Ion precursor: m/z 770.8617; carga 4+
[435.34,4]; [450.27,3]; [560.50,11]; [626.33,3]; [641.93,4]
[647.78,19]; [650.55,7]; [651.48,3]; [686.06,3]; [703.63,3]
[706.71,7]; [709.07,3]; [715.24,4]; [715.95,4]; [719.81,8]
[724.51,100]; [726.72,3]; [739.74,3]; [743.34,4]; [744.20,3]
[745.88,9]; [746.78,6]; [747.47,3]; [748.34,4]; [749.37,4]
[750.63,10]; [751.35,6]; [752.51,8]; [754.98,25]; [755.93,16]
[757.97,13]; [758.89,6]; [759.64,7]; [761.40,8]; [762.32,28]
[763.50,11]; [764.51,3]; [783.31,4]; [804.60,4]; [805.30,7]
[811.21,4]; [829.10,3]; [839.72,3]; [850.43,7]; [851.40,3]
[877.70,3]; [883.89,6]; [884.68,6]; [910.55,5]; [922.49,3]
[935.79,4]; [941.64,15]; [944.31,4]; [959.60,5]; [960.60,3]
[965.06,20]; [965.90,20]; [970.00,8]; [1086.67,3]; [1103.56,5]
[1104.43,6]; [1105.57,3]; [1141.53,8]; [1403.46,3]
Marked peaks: {"450.27": "y3", "650.55": "y5", "910.55": "y7", "839.72": "y13^2+", "647.78": "y15^3+", "965.06": "y25^3+", "783.31": "b8", "1141.53": "b12", "1403.46": "b14", "724.51": "b20^3+", "750.63": "b15-H2O^2+", "651.48": "y5 iso1"}
What it could be:
#1 STAGDTHLGGEDFDNRM(ox)VNHFIAEFKR - 99%
Calculated mass: 3079.4206 Da
Error: -1.0 ppm
Matched intensity: 35%
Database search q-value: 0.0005
Precursor neutral mass: 3079.418 Da
Stretches of unproven order: S1-T2, A3-L8, G9-D12, F13-D14, N15-H20, F21-I22, A23-E24, F25-R27

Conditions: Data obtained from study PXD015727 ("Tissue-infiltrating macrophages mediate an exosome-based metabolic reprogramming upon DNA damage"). Species sampled: Mus musculus. Sample details: run type: fraction series; material: bone marrow-derived macrophage conditioned medium; medium: serum-free medium; time: 24 hours culture; extract: SDS-PAGE gel slices, in-gel trypsin digest. The proteins had been digested by trypsin. The mass spectrometer used for acquisition was LTQ Orbitrap. MS2 resolution: low (0.5 m/z tolerance).